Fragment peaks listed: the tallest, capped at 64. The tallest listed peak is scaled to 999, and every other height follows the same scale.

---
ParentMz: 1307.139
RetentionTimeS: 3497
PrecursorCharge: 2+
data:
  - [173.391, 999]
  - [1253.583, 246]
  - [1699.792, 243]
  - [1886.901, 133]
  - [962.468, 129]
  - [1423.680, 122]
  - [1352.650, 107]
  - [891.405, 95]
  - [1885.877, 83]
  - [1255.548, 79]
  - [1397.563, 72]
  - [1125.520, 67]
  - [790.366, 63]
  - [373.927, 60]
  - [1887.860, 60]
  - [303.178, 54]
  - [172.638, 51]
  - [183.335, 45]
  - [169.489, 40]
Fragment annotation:
y2+	303.178
y7+	790.366
y8+	891.405
y9+	962.468
y10+	1125.520
y12+	1253.583
y13+	1352.650
y14+	1423.680
y16+	1699.792
y18+	1885.877
Sequence: GETLDLVSVFEAVGAYATGSIDDQR (90%)
Modifications: none
Calculated mass: 2612.2606 Da
Intensity explained: 44%
Bonds covered: 10 of 24
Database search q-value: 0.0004
Protein: Dihydroxy-acid dehydratase (ilvD, A0A0D8FWM1)
Position in protein: 160-184
Organism: Ferrimicrobium acidiphilum
Measured neutral mass: 2612.263 Da

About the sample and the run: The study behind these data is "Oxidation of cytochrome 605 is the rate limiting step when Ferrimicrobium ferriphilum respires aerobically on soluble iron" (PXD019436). Sample organism: Ferrimicrobium acidiphilum DSM 19497. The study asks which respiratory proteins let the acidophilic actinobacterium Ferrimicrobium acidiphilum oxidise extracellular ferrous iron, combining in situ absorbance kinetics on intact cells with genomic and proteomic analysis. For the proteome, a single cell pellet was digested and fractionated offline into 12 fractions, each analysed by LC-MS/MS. The sample: run type: fraction series; strain: DSM 19497; material: cells; fraction: basic reverse phase fraction 03. Protein cleavage by trypsin. Recorded with HCD fragmentation (instrument: Orbitrap Fusion).